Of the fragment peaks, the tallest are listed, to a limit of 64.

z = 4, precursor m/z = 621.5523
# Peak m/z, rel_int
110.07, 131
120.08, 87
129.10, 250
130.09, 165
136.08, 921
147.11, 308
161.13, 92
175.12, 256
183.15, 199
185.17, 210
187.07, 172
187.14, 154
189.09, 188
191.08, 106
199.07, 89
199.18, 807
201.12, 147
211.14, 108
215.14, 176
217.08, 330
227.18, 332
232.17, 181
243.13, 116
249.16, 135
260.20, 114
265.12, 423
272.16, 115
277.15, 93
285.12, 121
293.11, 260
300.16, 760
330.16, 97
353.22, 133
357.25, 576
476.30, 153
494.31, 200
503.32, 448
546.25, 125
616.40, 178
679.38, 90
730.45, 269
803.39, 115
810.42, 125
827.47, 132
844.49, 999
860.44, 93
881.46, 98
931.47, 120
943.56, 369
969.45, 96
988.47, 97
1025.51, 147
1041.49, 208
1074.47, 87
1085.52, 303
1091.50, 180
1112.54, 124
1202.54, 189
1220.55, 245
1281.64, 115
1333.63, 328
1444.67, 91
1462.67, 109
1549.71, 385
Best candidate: LLYESGGTLSELEC(cam)ANHDHPLK
Confidence in the match: 99%
Could also be: none
Modified residues: carbamidomethylation on C14 | Molecular formula: C107H167N29O37S | Theoretical neutral mass: 2482.1798 Da | Precursor mass error: +0.1 ppm | Bond coverage: 12 of 21 | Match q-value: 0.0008 | Precursor neutral mass: 2482.180 Da
Identified fragments:
* 136.08 = immonium Y
* 199.18 = a2
* 357.25 = y3
* 1549.71 = y13
* 227.18 = b2
* 1333.63 = y11
* 147.11 = y1
* 129.10 = y1-H2O
* 1220.55 = y10
* 494.31 = y4
* 1202.54 = y10-H2O
* 1091.50 = y9
* 130.09 = y1-NH3
* 476.30 = y4-H2O
* 110.07 = immonium H
* 546.25 = y9++
* 931.47 = y8
* 803.39 = b8-H2O
* 272.16 = int(GTL)
* 260.20 = y2
* 1462.67 = y12
* 860.44 = y7
* 1444.67 = y12-H2O
* 1074.47 = y9-NH3

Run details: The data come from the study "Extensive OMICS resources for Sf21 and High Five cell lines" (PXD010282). Species in the dataset: Spodoptera frugiperda and Trichoplusia ni. Peptides were generated by digestion with trypsin. Processing: isotope clusters collapsed and converted to charge 1; other peaks left as measured.